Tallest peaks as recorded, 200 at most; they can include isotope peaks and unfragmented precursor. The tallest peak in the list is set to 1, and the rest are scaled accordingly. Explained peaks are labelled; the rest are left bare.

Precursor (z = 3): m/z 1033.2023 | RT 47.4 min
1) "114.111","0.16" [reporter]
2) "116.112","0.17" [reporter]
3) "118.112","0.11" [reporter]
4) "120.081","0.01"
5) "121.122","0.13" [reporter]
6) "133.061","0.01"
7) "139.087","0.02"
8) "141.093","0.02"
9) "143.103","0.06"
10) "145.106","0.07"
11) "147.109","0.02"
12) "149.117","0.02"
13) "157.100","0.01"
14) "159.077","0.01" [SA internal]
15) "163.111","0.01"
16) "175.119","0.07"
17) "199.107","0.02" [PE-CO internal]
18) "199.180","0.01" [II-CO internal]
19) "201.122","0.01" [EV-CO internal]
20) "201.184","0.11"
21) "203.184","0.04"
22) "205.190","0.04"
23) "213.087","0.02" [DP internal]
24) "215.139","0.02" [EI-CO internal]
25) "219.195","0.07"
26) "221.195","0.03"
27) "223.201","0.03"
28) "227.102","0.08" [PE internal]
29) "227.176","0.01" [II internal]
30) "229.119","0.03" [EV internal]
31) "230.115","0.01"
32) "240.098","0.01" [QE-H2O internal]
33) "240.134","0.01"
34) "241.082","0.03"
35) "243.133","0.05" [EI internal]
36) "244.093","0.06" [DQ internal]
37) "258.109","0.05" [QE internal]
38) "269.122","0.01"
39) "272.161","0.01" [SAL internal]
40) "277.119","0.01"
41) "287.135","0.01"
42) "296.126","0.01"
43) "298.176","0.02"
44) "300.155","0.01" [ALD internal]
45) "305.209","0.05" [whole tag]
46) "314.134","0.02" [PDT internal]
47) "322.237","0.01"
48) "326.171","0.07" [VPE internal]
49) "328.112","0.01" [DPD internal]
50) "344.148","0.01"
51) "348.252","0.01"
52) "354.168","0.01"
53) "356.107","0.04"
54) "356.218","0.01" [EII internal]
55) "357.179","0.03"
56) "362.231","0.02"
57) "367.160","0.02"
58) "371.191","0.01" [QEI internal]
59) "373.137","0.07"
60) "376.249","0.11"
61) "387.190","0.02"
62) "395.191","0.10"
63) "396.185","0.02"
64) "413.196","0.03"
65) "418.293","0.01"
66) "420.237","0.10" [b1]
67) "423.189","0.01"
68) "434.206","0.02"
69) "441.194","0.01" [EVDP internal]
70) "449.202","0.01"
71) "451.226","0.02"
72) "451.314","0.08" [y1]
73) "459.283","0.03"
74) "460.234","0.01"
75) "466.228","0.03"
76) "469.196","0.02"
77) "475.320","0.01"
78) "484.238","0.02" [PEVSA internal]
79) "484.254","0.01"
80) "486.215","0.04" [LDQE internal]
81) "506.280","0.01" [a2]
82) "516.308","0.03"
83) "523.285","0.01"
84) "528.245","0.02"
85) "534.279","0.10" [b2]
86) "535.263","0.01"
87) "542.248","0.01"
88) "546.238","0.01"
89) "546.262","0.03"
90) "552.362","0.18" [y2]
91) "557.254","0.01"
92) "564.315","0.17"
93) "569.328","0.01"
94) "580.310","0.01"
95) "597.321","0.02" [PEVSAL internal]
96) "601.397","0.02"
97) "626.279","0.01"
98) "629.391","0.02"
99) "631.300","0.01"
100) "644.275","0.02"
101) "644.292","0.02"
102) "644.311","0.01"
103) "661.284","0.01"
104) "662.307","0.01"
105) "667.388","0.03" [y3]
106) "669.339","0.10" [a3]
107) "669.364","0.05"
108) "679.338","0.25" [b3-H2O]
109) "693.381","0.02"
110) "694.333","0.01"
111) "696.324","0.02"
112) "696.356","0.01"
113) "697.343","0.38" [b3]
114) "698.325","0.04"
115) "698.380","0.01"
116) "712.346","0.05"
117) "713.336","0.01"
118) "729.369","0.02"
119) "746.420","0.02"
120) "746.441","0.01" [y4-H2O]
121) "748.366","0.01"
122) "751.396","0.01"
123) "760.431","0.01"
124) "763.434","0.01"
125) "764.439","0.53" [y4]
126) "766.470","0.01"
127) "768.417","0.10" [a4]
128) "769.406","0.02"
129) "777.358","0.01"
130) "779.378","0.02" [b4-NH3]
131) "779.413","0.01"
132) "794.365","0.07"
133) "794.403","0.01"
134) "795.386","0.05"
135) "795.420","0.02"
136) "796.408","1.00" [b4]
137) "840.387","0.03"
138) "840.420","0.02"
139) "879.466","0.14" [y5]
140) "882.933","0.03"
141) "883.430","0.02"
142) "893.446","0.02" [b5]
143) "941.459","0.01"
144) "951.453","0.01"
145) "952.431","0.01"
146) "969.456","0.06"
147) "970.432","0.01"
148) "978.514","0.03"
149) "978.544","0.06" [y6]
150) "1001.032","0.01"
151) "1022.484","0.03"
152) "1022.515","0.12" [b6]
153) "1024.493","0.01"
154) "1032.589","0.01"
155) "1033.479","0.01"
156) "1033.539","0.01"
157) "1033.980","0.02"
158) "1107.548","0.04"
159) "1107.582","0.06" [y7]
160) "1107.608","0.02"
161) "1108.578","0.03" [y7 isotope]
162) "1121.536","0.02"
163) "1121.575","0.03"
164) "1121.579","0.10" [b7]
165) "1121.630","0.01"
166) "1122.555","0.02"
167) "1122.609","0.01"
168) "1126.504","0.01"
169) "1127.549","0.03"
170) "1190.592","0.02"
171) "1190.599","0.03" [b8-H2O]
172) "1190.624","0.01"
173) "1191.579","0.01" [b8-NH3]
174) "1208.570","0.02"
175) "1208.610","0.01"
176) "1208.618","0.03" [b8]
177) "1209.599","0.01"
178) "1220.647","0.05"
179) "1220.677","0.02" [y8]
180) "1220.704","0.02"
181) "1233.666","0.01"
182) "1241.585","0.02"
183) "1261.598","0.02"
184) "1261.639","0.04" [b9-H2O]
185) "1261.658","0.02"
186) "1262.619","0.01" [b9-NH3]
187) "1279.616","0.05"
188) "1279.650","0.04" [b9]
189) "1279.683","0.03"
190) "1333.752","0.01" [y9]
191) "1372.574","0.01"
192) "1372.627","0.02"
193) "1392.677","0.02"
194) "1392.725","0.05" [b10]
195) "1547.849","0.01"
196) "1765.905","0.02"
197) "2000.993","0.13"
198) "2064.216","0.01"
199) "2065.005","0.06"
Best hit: [+304.2054]-DNYVPEVSALDQEIIEVDPDTK[+304.2054] (confidence 99%)
Mods: an iTRAQ 8-plex tag on the N-terminus and an iTRAQ 8-plex tag on K22
Chemical formula: C122[13C]14H217N31[15N]2O48
Theoretical neutral mass: 3096.5964 Da
Error: -3.7 ppm
Bonds covered: 19 of 21
Protein: Small ribosomal subunit protein eS17 (RPS17, P63275)
Protein's organism: Felis catus
Neutral mass: 3096.585 Da
Residues whose order the peaks leave open: D11-E13

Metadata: Organism(s): Felis catus. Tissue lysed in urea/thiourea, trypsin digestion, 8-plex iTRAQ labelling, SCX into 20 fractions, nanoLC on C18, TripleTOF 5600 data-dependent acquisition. Experimental condition: time: 7 days post-infection. Proteins were digested with trypsin. Instrument = TripleTOF 5600.